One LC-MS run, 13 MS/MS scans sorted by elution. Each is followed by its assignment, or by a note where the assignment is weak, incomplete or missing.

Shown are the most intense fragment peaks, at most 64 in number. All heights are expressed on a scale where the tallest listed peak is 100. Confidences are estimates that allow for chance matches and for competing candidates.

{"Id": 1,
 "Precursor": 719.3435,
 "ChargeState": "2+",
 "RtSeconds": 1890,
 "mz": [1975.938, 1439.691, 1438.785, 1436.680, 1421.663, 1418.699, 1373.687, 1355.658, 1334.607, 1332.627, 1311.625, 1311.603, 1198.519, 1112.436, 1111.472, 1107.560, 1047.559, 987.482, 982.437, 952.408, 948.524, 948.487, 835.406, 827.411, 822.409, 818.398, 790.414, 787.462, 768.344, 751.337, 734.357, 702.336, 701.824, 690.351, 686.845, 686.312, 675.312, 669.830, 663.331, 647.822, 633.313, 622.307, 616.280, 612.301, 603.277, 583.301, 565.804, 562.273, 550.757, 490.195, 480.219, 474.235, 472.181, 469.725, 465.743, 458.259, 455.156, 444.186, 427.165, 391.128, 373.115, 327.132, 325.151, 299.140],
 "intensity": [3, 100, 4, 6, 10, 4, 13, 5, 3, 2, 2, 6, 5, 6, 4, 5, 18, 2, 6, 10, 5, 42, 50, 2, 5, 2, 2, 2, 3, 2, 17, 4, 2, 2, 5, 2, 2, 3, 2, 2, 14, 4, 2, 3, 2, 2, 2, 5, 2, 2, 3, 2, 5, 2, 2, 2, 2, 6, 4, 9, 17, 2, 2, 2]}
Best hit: ENM[Oxidation]VLTTAQC[Carbamidomethyl]VR
Estimated probability: 0.99
Explained intensity: 40%
Fragment assignments: y7 = 835.406, y8 = 948.487, y9 = 1047.559, y6 = 734.357, b3-H2O = 373.115, y5 = 633.313, b3 = 391.128, y4 = 562.273, b4-H2O = 472.181, b4 = 490.195, y5-NH3 = 616.280, b6-H2O = 686.312, b5 = 603.277, y8-H2O++ = 465.743, int(NM[Oxidation]VL) = 474.235

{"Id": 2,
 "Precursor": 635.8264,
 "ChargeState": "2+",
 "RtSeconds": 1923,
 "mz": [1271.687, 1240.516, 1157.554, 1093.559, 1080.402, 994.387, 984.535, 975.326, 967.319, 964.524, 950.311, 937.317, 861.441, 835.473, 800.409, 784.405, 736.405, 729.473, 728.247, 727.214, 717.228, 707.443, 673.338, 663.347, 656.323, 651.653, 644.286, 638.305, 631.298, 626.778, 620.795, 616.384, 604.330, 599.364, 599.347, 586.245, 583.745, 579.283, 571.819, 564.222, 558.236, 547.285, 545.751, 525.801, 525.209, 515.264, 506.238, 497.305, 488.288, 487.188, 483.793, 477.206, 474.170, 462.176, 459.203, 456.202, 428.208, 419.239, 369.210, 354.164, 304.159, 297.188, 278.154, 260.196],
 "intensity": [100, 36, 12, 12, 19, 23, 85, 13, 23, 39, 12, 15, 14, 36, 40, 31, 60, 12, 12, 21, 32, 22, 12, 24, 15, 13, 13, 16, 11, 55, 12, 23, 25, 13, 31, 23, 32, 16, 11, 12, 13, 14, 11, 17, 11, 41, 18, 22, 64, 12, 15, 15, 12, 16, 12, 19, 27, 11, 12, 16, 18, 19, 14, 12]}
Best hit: IEEVHLM[Oxidation]VER
Estimated probability: 0.90
Explained intensity: 19%
Fragment assignments: y6-CH4SO = 736.405, y6 = 800.409, y7-CH4SO = 835.473, y5-CH4SO = 599.347, y5 = 663.347, y2 = 304.159, b3-H2O = 354.164, y9++ = 579.283, y9-CH4SO++ = 547.285, y9-CH4SO = 1093.559, y9 = 1157.554

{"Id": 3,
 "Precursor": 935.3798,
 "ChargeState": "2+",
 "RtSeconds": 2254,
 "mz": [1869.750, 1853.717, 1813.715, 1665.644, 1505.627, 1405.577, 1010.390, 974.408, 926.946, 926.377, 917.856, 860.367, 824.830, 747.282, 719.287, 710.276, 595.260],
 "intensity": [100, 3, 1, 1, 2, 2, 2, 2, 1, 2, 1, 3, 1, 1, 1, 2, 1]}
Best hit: GFC[Carbamidomethyl]TGSHINADDGMEMK
Estimated probability: 0.90
Explained intensity: 93%
Fragment assignments: precursor = 1869.750, b8 = 860.367, precursor-H2O++ = 926.377, y9 = 1010.390, y6 = 710.276, y14 = 1505.627, b9 = 974.408, y15 = 1665.644, a7 = 719.287, y15-NH3++ = 824.830, b7 = 747.282, y5 = 595.260

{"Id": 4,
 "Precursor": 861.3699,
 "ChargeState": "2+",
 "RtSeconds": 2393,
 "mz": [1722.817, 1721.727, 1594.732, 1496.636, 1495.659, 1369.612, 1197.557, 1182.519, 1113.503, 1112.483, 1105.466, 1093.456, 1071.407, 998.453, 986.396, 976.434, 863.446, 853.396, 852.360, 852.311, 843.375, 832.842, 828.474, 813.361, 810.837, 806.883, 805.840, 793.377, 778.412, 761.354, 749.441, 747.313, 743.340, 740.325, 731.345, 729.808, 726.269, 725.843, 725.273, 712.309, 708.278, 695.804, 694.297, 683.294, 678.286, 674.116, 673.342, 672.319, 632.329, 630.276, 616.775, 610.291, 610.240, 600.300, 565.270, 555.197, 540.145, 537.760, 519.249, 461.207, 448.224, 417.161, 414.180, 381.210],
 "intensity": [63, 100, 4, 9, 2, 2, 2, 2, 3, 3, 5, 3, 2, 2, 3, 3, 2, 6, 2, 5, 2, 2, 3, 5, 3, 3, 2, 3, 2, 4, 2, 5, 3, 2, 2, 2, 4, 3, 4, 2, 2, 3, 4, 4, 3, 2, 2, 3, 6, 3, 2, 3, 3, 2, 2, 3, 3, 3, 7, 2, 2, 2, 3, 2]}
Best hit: IDEDHDGFVTADEMK
Estimated probability: 0.90
Explained intensity: 36%
Fragment assignments: precursor = 1721.727, y13++ = 747.313, y6 = 694.297, b6 = 725.273, y7 = 793.377, y10 = 1112.483, b5 = 610.240, b11-H2O = 1182.519, y11-NH3++ = 616.775, precursor-H2O++ = 852.360
Looks chimeric with: KVQYVEYTDDTFSK [z=2] - y3 = 381.210, y6 = 712.309, y7 = 813.361, y9 = 1105.466, y12 = 1495.659

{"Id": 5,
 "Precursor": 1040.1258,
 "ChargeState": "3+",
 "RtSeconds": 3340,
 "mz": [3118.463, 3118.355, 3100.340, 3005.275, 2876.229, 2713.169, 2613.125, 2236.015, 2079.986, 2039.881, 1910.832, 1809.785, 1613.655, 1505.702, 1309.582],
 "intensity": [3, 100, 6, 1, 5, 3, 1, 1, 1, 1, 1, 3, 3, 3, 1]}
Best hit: IEYTC[Carbamidomethyl]TDGHEHVGNPVTEC[Carbamidomethyl]TENLTWR
Estimated probability: 0.90
Explained intensity: 92%
Fragment assignments: precursor = 3118.355, y24 = 2876.229, y23 = 2713.169, y12 = 1505.702, b16 = 1809.785, b14 = 1613.655, b18 = 2039.881, y10 = 1309.582, y25 = 3005.275, y19 = 2236.015, b17 = 1910.832

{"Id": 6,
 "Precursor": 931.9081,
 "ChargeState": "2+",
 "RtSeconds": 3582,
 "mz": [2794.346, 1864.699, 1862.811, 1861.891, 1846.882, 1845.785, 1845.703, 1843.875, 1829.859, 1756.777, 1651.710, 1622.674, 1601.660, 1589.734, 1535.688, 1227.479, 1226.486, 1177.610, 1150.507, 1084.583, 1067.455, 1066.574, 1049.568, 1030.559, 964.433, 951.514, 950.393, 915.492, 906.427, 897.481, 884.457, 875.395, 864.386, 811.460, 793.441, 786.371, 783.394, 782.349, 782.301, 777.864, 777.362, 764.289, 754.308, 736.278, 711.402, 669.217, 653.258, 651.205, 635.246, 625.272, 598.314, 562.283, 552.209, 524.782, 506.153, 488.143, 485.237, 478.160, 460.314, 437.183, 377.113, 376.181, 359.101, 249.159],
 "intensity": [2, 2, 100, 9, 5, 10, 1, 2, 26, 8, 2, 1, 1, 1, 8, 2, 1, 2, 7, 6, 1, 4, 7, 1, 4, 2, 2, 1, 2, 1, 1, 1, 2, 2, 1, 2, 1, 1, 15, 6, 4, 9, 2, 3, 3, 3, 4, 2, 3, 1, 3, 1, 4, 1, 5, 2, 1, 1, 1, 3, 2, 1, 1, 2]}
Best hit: NPDGDREPWC[Carbamidomethyl]FLNDK
Estimated probability: 0.90
Explained intensity: 35%
Fragment assignments: precursor = 1862.811, y7-H2O = 964.433, b10 = 1227.479, y13 = 1651.710, b13 = 1601.660, b9 = 1067.455, y3 = 376.181

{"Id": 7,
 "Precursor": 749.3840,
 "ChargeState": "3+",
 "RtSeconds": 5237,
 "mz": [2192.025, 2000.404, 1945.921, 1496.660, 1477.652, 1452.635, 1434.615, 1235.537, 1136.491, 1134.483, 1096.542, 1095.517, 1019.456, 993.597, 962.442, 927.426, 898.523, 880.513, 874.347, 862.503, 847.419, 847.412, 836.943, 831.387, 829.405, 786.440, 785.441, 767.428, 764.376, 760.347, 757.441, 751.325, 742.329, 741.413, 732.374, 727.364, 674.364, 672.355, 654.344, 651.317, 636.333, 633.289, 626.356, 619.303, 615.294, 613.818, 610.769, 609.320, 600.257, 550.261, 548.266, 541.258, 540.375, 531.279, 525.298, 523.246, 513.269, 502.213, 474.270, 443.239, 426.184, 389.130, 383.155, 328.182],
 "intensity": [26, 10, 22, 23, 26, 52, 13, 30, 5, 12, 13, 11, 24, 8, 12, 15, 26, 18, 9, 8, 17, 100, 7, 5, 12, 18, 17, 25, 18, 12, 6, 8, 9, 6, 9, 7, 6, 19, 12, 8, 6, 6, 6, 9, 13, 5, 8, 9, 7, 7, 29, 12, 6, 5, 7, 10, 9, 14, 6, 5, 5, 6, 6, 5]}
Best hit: EGTASILILLTDGDPTTGETNK
Estimated probability: 0.90
Explained intensity: 42%
Fragment assignments: y8 = 847.412, y12 = 1235.537, y5 = 548.266, b9 = 898.523, b8-H2O = 767.428, y10 = 1019.456, b7 = 672.355, b9-H2O = 880.513, b8 = 785.441, b7-H2O = 654.344, y11 = 1134.483, y9 = 962.442, b6-H2O = 541.258, y8-H2O = 829.405, b10-H2O = 993.597, int(TDGD) = 389.130, a8 = 757.441

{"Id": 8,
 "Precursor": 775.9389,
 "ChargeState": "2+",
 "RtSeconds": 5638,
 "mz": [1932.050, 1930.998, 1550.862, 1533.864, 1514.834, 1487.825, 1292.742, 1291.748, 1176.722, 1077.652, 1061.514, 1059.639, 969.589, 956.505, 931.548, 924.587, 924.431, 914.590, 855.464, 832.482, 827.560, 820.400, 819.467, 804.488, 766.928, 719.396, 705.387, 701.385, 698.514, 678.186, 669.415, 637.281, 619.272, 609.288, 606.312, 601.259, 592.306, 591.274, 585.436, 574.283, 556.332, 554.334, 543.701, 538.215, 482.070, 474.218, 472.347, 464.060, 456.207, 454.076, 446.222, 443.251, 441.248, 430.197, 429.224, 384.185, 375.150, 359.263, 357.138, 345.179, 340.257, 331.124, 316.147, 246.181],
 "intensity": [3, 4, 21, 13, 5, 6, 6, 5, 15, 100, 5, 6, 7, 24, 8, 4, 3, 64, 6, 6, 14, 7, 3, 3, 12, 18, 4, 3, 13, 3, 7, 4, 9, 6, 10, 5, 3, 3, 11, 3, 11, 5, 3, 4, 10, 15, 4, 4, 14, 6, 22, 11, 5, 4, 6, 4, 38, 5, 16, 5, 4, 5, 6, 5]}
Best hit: TGTDVYSEILLLVK
Estimated probability: 0.99
Explained intensity: 65%
Fragment assignments: y9 = 1077.652, y8 = 914.590, b4 = 375.150, a5 = 446.222, precursor = 1550.862, b4-H2O = 357.138, y10 = 1176.722, b5 = 474.218, b5-H2O = 456.207, y7 = 827.560, y6 = 698.514, precursor-H2O++ = 766.928, int(SEIL) = 443.251, y5 = 585.436, b6-H2O = 619.272, int(TDV) = 316.147, y9-H2O = 1059.639, a6 = 609.288, y11 isotope = 1292.742, y11 = 1291.748, y3 = 359.263, y2 = 246.181, b10-H2O = 1061.514, int(ILL) = 340.257, y4 = 472.347, b6 = 637.281

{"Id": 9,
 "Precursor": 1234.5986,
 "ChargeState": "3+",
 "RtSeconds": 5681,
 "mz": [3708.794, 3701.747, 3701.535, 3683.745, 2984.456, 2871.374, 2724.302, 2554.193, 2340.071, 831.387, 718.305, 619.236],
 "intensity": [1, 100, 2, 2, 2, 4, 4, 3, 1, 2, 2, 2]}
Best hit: TDLC[Carbamidomethyl]EVIFGITLEETEC[Carbamidomethyl]HIVNPKPLDQC[Carbamidomethyl]NTR
Estimated probability: 0.60
Runners-up: none of these 0.40
Fragment assignments: precursor = 3701.747, y24 = 2871.374, y23 = 2724.302, y21 = 2554.193, b6 = 718.305, b5 = 619.236, y25 = 2984.456, b7 = 831.387, y19 = 2340.071

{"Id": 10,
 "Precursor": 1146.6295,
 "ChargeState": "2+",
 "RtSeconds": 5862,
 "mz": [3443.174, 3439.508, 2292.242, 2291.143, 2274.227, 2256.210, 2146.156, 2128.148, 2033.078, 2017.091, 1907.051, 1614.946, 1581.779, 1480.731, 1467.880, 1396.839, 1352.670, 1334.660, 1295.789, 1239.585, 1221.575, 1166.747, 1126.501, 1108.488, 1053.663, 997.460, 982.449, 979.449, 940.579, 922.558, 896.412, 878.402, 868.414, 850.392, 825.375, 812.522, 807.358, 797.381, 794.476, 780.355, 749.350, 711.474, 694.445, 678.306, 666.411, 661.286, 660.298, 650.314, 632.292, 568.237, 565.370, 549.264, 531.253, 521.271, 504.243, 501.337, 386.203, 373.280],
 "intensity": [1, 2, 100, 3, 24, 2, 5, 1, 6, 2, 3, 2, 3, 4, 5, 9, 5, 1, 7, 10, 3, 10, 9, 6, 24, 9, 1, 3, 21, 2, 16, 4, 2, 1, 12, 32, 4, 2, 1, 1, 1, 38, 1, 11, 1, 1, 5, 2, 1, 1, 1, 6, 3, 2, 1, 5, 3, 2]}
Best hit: GSLQYEFATEILQTPIQLIK
Estimated probability: 0.99
Explained intensity: 88%
Fragment assignments: precursor = 2292.242, y6 = 711.474, y7 = 812.522, y9 = 1053.663, y8 = 940.579, b8 = 896.412, b7 = 825.375, b6 = 678.306, b11 = 1239.585, y10 = 1166.747, b10 = 1126.501, y12 = 1396.839, b9 = 997.460, y11 = 1295.789, b10-H2O = 1108.488, b5 = 549.264, b12 = 1352.670, y13 = 1467.880, b6-H2O = 660.298, y4 = 501.337, b7-H2O = 807.358, b8-H2O = 878.402, b13 = 1480.731, b11-H2O = 1221.575, y16 = 1907.051, b14 = 1581.779, b4 = 386.203, b5-H2O = 531.253, b9-H2O = 979.449, y3 = 373.280, y17-H2O = 2017.091, a6 = 650.314, y14 = 1614.946, a8 = 868.414, a5 = 521.271, a7 = 797.381, b6-NH3 = 661.286, int(QYEF) = 568.237, int(PIQLI) = 565.370, b12-H2O = 1334.660, y6-NH3 = 694.445

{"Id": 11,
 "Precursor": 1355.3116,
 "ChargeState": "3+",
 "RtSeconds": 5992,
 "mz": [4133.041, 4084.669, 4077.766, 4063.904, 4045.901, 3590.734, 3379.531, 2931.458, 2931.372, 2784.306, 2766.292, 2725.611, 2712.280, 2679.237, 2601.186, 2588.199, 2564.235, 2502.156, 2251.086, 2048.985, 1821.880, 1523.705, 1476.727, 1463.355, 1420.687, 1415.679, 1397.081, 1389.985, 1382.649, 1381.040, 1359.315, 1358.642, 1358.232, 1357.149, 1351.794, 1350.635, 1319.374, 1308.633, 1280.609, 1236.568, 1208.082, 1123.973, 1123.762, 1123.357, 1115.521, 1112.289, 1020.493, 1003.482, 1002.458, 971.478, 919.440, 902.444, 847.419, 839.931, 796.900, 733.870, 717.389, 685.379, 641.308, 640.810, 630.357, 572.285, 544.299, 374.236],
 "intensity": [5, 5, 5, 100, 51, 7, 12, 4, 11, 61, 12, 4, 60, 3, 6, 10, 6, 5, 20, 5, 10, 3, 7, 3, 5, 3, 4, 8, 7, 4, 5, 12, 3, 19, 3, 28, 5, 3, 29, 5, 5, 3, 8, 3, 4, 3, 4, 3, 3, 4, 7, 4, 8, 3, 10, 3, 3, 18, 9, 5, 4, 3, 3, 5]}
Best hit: ELDTLITDTMTELSSYSDNLQTQLAPYTSDSAGQLNK
Estimated probability: 0.90
Explained intensity: 53%
Fragment assignments: precursor = 4063.904, b25 = 2784.306, y12 = 1280.609, y21 = 2251.086, b6 = 685.379, y31 = 3379.531, b25-H2O = 2766.292, y27 = 2931.372, y24 = 2588.199, y17 = 1821.880, y15++ = 796.900, y16++ = 847.419, y9 = 919.440, b13 = 1476.727, y12++ = 640.810, y3 = 374.236, y19 = 2048.985, y17-H2O++ = 902.444, y10 = 1020.493, b10-H2O = 1115.521, y6 = 630.357, b5 = 572.285, y10-NH3 = 1003.482, y26++ = 1415.679, y7 = 717.389, a5 = 544.299

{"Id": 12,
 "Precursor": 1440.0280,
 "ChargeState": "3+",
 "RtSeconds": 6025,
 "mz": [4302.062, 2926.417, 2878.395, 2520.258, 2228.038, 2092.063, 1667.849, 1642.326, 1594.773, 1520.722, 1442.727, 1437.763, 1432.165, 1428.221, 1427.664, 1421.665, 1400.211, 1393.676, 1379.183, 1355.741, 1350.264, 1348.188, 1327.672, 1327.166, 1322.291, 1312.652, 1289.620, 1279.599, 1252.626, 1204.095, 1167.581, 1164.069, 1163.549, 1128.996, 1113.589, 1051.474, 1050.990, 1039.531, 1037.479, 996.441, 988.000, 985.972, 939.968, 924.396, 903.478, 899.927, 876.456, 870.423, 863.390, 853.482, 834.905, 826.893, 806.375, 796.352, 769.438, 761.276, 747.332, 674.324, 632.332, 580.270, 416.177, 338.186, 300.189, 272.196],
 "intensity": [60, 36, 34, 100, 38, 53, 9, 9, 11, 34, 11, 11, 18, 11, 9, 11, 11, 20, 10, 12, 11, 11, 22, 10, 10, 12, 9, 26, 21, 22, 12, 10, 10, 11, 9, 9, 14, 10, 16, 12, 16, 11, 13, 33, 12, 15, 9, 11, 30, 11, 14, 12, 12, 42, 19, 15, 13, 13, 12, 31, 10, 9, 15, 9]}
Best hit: VTVINELTNEQISYSTTVVEEGLMFGALNQLQDTNDGFK
Estimated probability: 0.90
Explained intensity: 41%
Fragment assignments: b23 = 2520.258, b19 = 2092.063, y7 = 796.352, b27 = 2926.417, y14 = 1520.722, y8 = 924.396, y5 = 580.270, y11 = 1279.599, y22-H2O++ = 1204.095, b7 = 769.438, y9 = 1037.479, b3 = 300.189, y16++ = 899.927, y29-NH3++ = 1594.773, y21++ = 1163.549, a3 = 272.196, b10 = 1113.589

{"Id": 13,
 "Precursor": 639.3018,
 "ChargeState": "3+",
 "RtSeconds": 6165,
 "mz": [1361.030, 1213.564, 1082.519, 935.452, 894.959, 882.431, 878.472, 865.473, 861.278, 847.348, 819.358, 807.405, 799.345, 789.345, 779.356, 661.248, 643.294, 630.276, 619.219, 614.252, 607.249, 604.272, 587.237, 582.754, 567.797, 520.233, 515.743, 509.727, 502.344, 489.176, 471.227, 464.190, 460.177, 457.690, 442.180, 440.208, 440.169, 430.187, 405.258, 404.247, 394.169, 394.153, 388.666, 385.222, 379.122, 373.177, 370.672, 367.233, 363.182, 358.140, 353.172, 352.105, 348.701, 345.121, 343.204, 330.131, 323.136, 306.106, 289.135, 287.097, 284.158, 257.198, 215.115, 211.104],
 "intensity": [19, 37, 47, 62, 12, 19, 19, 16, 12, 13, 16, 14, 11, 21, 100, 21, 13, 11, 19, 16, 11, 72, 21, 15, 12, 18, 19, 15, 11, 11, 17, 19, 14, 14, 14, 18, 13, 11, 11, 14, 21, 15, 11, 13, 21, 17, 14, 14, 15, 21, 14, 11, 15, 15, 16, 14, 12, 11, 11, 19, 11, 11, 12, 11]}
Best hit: VDGNAFVMFGVMEDEKK
Estimated probability: 0.90
Explained intensity: 33%
Fragment assignments: y6 = 779.356, b6 = 604.272, y8 = 935.452, y9 = 1082.519, y10 = 1213.564, b6-NH3 = 587.237, int(DGN) = 287.097, y3 = 404.247, b5-NH3 = 440.169, y2-H2O = 257.198

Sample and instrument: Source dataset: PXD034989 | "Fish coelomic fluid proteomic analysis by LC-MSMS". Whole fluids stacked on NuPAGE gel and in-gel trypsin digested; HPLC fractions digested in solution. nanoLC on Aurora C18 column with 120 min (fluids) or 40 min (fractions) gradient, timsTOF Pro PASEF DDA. Digestion was done with trypsin. For these measurements the instrument was timsTOF Pro.